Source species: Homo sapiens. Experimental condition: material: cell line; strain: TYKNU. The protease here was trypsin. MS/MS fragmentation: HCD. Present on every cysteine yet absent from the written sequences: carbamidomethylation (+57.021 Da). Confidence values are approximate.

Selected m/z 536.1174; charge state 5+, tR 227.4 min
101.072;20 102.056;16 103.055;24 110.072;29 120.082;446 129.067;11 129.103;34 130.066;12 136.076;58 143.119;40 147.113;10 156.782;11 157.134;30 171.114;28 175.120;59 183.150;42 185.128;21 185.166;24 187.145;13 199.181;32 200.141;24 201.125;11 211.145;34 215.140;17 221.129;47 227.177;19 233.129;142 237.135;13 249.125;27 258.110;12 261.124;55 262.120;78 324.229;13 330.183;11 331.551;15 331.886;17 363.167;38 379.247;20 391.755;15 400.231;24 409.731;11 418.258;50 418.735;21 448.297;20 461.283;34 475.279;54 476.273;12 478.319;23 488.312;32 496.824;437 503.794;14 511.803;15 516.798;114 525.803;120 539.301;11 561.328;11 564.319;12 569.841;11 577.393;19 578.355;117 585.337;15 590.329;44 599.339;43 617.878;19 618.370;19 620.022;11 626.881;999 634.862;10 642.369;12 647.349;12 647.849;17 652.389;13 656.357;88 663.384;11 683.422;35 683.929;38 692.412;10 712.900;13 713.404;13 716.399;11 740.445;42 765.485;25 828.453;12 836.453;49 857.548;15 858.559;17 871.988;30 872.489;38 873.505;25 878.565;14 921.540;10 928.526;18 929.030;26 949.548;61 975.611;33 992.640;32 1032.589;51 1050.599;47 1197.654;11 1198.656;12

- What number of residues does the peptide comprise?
  The peptide has 23 residues.

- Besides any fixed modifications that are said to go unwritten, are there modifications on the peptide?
  No, none to report.

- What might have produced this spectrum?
  KIHVVDSGLTFNLPYPLILRPQR
Confidence: 99%

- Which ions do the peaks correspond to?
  {"y1": 175.120, "y3": 400.231, "y6 2+": 391.755, "y7 2+": 448.297, "y8": 992.640, "y8 2+": 496.824, "y8 3+": 331.551, "y9 2+": 578.355, "y10 2+": 626.881, "y10 3+": 418.258, "y11 2+": 683.422, "y12 2+": 740.445, "b3": 379.247, "b4": 478.319, "b6": 692.412, "b8 2+": 418.735, "b9": 949.548, "b9 2+": 475.279, "b10": 1050.599, "b10 2+": 525.803, "b11": 1197.654, "b11 2+": 599.339, "b12 2+": 656.357, "b13 2+": 712.900, "y4-NH3": 539.301, "y5-NH3": 652.389, "y7-NH3": 878.565, "y8-NH3": 975.611, "y8-NH3 2+": 488.312, "y9-NH3 2+": 569.841, "y10-NH3 2+": 618.370, "b4-NH3": 461.283, "b8-H2O 2+": 409.731, "b10-H2O": 1032.589, "b10-H2O 2+": 516.798, "b11-H2O 2+": 590.329, "b12-H2O 2+": 647.349, "b12-NH3 2+": 647.849, "GL-CO internal": 143.119, "GL internal": 171.114, "LP-CO internal": 183.150, "LT-CO internal": 187.145, "LI-CO internal": 199.181, "LP internal": 211.145, "LT internal": 215.140, "TF-CO internal": 221.129, "LI internal": 227.177, "PY-CO internal": 233.129, "HV internal": 237.135, "TF internal": 249.125, "PY internal": 261.124, "FN internal": 262.120, "PLI internal": 324.229, "TFN internal": 363.167, "imm Q": 101.072, "imm H": 110.072, "imm F": 120.082, "imm Y": 136.076, "y8 3+ isotope": 331.886, "y11 2+ isotope": 683.929, "b13 2+ isotope": 713.404, "b11 isotope": 1198.656}

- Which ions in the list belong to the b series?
  b3, b4, b6, b8, b9, b10, b11, b12 and b13.

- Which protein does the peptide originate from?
  Cytosolic phospholipase A2 (PLA2G4A, P47712), residues 544 to 566.

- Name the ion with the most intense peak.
  mz=626.881; ion=y10 2+; description=the last 10 residues (PYPLILRPQR), charge 2+